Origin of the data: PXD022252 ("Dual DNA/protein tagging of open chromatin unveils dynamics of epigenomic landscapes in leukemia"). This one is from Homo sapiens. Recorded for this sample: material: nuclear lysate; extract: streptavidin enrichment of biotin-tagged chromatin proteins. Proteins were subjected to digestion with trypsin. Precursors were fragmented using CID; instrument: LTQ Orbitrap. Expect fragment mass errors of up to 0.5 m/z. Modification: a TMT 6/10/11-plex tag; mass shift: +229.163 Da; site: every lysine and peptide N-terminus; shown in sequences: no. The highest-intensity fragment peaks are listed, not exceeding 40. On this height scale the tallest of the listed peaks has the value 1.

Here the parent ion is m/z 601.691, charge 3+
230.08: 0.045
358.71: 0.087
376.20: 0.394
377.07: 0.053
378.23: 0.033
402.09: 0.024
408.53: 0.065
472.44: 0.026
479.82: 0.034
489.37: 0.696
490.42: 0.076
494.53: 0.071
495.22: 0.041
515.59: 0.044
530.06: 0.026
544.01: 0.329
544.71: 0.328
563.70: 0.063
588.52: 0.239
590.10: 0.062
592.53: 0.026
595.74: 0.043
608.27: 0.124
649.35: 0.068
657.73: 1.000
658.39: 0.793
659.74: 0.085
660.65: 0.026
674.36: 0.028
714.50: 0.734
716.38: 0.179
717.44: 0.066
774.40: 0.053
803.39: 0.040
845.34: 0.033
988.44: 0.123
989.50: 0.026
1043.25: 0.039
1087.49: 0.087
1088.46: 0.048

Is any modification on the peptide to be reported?
No modification to report.

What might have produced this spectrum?
EITTEGQVQVLK [99%]

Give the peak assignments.
358.71: y4++; 376.20: y1; 377.07: y1 isotope; 489.37: y2; 490.42: y2 isotope; 544.01: b8++; 588.52: y3; 608.27: b9++; 657.73: b10++; 674.36: b4; 714.50: b11++; 716.38: y4; 717.44: y4 isotope; 803.39: b5; 988.44: b7; 989.50: b7 isotope; 1087.49: b8; 1088.46: b8 isotope

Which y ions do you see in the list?
y1, y2, y3 and y4.